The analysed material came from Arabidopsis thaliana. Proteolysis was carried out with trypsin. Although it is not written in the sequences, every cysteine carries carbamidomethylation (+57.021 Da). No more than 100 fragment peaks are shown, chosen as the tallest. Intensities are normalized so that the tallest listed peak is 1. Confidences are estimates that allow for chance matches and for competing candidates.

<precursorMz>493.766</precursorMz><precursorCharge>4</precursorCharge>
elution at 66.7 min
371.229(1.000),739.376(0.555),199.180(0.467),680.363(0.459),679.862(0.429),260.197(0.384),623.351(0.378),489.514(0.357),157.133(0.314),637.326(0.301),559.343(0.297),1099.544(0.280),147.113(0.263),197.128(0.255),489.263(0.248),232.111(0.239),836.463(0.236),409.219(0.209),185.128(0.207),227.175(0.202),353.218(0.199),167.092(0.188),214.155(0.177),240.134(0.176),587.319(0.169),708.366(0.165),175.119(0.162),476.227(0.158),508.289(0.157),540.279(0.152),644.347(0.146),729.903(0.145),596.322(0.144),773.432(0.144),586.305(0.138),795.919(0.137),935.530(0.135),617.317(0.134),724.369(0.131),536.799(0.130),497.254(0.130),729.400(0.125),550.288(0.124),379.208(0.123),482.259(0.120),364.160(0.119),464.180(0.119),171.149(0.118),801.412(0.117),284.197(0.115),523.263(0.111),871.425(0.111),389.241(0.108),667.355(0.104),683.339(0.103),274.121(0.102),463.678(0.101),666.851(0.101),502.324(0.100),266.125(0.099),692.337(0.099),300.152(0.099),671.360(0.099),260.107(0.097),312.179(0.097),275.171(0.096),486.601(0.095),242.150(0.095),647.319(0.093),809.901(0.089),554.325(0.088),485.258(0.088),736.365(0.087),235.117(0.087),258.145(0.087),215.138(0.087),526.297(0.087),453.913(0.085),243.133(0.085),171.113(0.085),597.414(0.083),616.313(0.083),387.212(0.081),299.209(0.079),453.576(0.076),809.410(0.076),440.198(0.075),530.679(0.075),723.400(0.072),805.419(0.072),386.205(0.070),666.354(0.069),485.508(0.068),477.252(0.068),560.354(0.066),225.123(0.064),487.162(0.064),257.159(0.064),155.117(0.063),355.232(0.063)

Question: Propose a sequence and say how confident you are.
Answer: QLLCVANTHVNVPHELK
Assignment confidence: 99%

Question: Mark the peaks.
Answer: {"y1": 147.11, "a2": 214.16, "b2-NH3": 225.12, "b2": 242.15, "y2": 260.20, "y5 2+": 312.18, "b3": 355.23, "int PHE": 364.16, "y3-H2O": 371.23, "int VANT": 386.21, "y3": 389.24, "y12 3+": 453.58, "y12 3+ iso1": 453.91, "y13 3+": 486.60, "p-H2O 4+": 489.26, "p-NH3 4+": 489.51, "b4-H2O": 497.25, "y4-H2O": 508.29, "y4": 526.30, "y9 2+": 536.80, "y10 2+": 587.32, "b5-H2O": 596.32, "y5": 623.35, "y11 2+": 644.35, "b12-H2O 2+": 666.35, "b12-H2O 2+ iso1": 666.85, "b6-H2O": 667.36, "y12 2+": 679.86, "y12 2+ iso1": 680.36, "y13 2+": 729.40, "y13 2+ iso1": 729.90, "y14 2+": 809.41, "y7": 836.46, "y8": 935.53}

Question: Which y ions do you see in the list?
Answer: y1, y2, y3, y4, y5, y7, y8, y9, y10, y11, y12, y13 and y14.

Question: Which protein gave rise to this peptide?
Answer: Carbon catabolite repressor protein 4 homolog 1 (CCR4-1, Q8W0Z9), residues 410 to 426.

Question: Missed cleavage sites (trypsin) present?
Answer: None present.

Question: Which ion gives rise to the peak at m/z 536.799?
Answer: m/z 536.799 corresponds to y9 2+, i.e. the last 9 residues (HVNVPHELK), charge 2+.